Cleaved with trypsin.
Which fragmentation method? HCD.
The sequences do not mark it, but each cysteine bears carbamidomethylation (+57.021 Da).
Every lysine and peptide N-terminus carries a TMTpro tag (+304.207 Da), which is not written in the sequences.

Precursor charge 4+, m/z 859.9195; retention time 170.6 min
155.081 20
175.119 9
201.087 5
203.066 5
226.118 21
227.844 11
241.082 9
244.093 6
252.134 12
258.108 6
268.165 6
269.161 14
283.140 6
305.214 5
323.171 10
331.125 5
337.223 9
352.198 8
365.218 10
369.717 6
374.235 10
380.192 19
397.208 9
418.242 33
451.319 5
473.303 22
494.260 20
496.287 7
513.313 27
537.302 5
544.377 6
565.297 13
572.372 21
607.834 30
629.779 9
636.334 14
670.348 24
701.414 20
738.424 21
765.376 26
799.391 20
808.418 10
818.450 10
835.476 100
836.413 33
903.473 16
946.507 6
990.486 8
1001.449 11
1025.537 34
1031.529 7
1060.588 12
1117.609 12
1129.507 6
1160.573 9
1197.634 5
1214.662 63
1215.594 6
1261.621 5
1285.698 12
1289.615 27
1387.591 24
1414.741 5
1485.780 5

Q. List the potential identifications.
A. S(+79.97)VVESDQEEPPGLEAAEAPGPQPPQPLQR, probability 0.99

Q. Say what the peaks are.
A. 155.081 [internal PG] | 175.119 [y1+] | 201.087 [internal EA] | 203.066 [internal SD] | 226.118 [internal PQ] | 244.093 [internal DQ] | 252.134 [internal PPG] | 258.108 [internal QE] | 268.165 [internal PGL] | 283.140 [internal GPQ] | 305.214 [tag ion] | 323.171 [internal PQP] | 331.125 [internal SDQ] | 365.218 [internal PPGL] | 369.717 [y6++] | 380.192 [internal PGPQ] | 397.208 [internal PGLE] | 418.242 [y7++] | 473.303 [b2-H3PO4+] | 494.260 [internal PPGLE] | 496.287 [y4-NH3+] | 513.313 [y4+] | 565.297 [internal PPGLEA] | 572.372 [b3-H3PO4+] | 607.834 [y11++] | 670.348 [b3+] | 701.414 [b4-H3PO4+] | 738.424 [y6+] | 799.391 [b4+] | 818.450 [y7-NH3+] | 835.476 [y7+] | 903.473 [b6-H3PO4+] | 946.507 [y8-NH3+] | 1001.449 [b6+] | 1025.537 [y20++] | 1031.529 [b7-H3PO4+] | 1060.588 [y9+] | 1117.609 [y10+] | 1129.507 [b7+] | 1160.573 [b8-H3PO4+] | 1197.634 [y11-NH3+] | 1214.662 [y11+] | 1285.698 [y12+] | 1289.615 [b9-H3PO4+] | 1387.591 [b9+] | 1414.741 [y13+] | 1485.780 [y14+]

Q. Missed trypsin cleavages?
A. There are none.

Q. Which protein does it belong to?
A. Serine/threonine-protein kinase WNK2 (WNK2, Q9Y3S1), residues 45 to 73.

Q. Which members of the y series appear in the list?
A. y1, y4, y6, y7, y9, y10, y11, y12, y13, y14 and y20.